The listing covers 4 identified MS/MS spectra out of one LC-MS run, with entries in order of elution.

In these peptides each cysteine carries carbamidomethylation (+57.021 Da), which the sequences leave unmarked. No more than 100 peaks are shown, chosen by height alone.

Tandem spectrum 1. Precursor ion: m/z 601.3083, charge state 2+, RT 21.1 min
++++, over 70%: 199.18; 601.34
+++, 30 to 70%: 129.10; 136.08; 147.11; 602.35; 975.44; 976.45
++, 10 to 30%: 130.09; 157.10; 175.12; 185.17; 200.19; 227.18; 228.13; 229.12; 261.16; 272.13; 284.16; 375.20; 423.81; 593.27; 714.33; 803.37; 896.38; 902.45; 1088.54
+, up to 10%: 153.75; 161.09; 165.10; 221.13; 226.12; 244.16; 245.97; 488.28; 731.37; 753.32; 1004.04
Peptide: LLDENELNNK (confidence 99%)
Ions assigned: 199.18 is a2+, 975.44 is y8+, 129.10 is y1-H2O+, 147.11 is y1+, 976.45 is y8+ M+1, 227.18 is b2+, 375.20 is y3+, 130.09 is y1-NH3+, 200.19 is a2+ M+1, 229.12 is internal LD, 714.33 is b6+, 261.16 is y2+, 228.13 is internal LN, 731.37 is y6+, 488.28 is y4+

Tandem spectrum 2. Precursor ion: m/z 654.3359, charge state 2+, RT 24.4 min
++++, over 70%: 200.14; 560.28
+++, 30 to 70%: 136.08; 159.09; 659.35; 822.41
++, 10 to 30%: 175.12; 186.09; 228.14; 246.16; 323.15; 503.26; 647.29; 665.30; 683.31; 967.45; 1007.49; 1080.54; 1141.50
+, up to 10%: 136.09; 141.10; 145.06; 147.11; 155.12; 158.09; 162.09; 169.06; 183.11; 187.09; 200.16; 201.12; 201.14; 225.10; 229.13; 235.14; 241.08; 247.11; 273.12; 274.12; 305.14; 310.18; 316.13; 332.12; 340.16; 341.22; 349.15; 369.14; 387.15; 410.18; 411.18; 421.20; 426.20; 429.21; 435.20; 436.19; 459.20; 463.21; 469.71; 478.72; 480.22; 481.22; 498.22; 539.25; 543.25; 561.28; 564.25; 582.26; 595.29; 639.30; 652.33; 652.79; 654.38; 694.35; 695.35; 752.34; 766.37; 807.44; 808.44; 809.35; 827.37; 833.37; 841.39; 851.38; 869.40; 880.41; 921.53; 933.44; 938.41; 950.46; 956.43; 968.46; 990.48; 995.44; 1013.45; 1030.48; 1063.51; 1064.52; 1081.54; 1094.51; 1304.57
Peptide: NIISNNINDYK (confidence 99%)
Ions assigned: 200.14 is a2+, 136.08 is Y immonium, 228.14 is b2+, 967.45 is y8+, 1080.54 is y9+, 1081.54 is y9+ M+1, 539.25 is y4+, 147.11 is y1+, 310.18 is y2+, 880.41 is y7+, 341.22 is b3+, 429.21 is internal ISNN, 201.14 is a2+ M+1, 652.33 is y5+, 1064.52 is y9-NH3+ M+1, 1063.51 is y9-NH3+, 766.37 is y6+, 316.13 is internal SNN
Likely also present: NAHSATTWSGQYVGGAEAR [z=3] - 175.12 is y1+, 186.09 is b2+, 246.16 is y2+, 323.15 is b3+, 410.18 is b4+, 481.22 is b5+, 503.26 is y5+, 560.28 is y6+, 582.26 is b6+, 659.35 is y7+, 683.31 is b7+, 822.41 is y8+, 869.40 is b8+, 956.43 is b9+, 1007.49 is y10+, 1013.45 is b10+, 1141.50 is b11+, 1304.57 is b12+

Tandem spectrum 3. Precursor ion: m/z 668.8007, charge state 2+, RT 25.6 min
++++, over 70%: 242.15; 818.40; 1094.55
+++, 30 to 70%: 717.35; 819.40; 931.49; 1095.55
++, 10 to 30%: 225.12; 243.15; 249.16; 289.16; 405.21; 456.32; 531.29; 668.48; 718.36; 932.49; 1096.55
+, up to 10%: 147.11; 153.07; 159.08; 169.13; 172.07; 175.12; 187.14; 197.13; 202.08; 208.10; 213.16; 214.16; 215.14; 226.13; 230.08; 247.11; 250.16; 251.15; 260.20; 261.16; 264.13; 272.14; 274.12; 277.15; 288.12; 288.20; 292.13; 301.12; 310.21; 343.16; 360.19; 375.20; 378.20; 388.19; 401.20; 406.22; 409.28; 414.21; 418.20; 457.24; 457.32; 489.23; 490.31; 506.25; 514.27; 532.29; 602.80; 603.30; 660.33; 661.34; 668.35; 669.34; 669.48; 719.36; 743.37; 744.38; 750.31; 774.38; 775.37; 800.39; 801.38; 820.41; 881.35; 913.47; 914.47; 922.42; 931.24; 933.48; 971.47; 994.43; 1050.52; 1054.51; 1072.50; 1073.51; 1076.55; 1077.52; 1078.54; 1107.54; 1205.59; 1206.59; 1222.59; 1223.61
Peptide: NDILMEDMNNK (confidence 90%)
Ions assigned: 230.08 is b2+, 343.16 is b3+, 994.43 is y8+, 881.35 is y7+, 202.08 is a2+, 147.11 is y1+, 750.31 is y6+, 375.20 is y3+, 261.16 is y2+
Likely also present: LQYITGEIENR [z=2] - 175.12 is y1+, 242.15 is b2+, 289.16 is y2+, 405.21 is b3+, 418.20 is y3+, 531.29 is y4+, 660.33 is y5+, 717.35 is y6+, 818.40 is y7+, 931.49 is y8+, 1094.55 is y9+

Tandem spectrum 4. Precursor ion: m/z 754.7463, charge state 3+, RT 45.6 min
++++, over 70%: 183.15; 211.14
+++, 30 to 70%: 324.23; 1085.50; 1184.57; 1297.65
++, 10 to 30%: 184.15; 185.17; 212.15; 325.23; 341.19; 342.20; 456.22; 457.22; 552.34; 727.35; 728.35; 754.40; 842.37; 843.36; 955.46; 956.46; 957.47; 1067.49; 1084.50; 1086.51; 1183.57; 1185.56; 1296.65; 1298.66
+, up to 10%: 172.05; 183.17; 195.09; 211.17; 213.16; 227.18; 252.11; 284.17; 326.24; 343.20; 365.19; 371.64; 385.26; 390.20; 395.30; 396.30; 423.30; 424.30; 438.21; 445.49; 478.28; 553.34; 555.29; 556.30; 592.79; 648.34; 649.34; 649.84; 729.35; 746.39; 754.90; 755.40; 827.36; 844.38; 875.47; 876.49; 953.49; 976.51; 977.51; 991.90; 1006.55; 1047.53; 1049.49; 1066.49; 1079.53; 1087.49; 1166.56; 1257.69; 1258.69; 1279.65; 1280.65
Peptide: NHIISTPLEPLATFLDDPLR (confidence 90%)
Ions assigned: 385.26 is y3+, 365.19 is b3+, 648.34 is b6-H2O+, 1047.53 is y9+, 1257.69 is y11+, 1258.69 is y11+ M+1, 876.49 is b8+, 478.28 is b4+, 252.11 is b2+, 976.51 is y8+, 875.47 is y7+, 746.39 is b7-NH3+

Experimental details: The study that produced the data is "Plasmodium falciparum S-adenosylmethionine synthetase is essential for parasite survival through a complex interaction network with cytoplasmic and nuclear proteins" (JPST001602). The study characterises S-adenosylmethionine synthetase (PfSAMS) of Plasmodium falciparum with a conditional knockdown and proximity-dependent biotin identification (BioID). Parasite lines expressing PfSAMS fused to GFP-BirA were biotin-labelled, and biotinylated proteins from schizonts or gametocytes were enriched on streptavidin and compared with controls to define the PfSAMS interaction network. Sample details: organism: Plasmodium falciparum; strain: NF54; extract: streptavidin pull-down of biotinylated proteins; method: nanoLC-MS/MS Orbitrap Exploris 480 DDA positive mode. Cleavage enzyme: trypsin. Fragment ions were generated by HCD.